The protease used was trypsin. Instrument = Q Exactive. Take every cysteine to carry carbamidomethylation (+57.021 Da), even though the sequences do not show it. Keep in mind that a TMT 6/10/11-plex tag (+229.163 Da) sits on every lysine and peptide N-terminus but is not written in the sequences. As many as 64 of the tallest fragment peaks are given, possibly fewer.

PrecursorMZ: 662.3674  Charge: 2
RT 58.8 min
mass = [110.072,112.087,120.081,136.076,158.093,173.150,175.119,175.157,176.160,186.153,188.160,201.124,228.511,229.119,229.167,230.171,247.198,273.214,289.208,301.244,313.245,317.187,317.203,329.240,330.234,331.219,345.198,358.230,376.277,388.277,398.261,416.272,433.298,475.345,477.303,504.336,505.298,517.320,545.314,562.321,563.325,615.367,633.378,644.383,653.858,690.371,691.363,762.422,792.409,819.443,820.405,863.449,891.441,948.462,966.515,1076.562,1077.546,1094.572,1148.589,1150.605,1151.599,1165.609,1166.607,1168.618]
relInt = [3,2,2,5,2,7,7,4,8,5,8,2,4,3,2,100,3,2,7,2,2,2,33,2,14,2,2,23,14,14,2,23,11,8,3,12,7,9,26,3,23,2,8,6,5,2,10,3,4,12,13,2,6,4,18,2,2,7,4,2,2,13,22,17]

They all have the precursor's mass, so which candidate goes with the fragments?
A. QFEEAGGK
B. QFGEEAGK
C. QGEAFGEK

QFGEEAGK, candidate B. Matching b and y ions: 8 for A, 14 for B and 4 for C.

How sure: 99%
Peaks accounted for: {"120.08": "immonium F", "230.17": "tag ion", "330.23": "a1", "358.23": "b1", "376.28": "y1", "416.27": "y2-NH3", "433.30": "y2", "477.30": "a2", "504.34": "y3", "505.30": "b2", "562.32": "b3", "615.37": "y4-H2O", "633.38": "y4", "653.86": "prec-NH3^2", "691.36": "b4", "762.42": "y5", "792.41": "a5", "819.44": "y6", "820.41": "b5", "863.45": "a6", "891.44": "b6", "948.46": "b7", "966.52": "y7"}